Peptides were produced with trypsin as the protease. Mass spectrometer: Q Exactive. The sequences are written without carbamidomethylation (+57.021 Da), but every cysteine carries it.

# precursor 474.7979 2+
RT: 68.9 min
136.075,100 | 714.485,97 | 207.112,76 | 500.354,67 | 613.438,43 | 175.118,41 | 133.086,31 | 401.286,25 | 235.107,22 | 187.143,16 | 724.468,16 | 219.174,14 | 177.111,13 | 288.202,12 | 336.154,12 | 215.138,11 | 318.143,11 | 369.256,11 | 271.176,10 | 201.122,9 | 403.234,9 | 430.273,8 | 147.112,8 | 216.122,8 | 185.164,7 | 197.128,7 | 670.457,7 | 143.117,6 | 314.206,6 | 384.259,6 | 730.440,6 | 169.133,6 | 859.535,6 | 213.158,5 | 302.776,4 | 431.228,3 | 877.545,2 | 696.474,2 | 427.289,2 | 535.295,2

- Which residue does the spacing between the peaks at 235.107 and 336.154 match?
  The residue mass of threonine (T) is 101.048, which matches the gap of 101.047.

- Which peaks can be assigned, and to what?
  136.075 [imm Y], 714.485 [y6], 207.112 [a2], 500.354 [y4], 613.438 [y5], 175.118 [y1], 401.286 [y3], 235.107 [b2], 187.143 [int. TL-CO], 288.202 [y2], 336.154 [b3], 215.138 [int. TL], 318.143 [b3-H2O], 271.176 [y2-NH3], 430.273 [y7-H2O++], 185.164 [int. LV-CO], 197.128 [int. TL-H2O], 314.206 [int. TLV], 384.259 [y3-NH3], 859.535 [y7-H2O], 213.158 [int. LV], 431.228 [b4-H2O], 877.545 [y7], 696.474 [y6-H2O], 427.289 [int. TLVL]

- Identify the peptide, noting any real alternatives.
  AYTLVLLR
Reliability: 0.99
Not ruled out: nothing close

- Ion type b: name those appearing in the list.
  b2 and b3.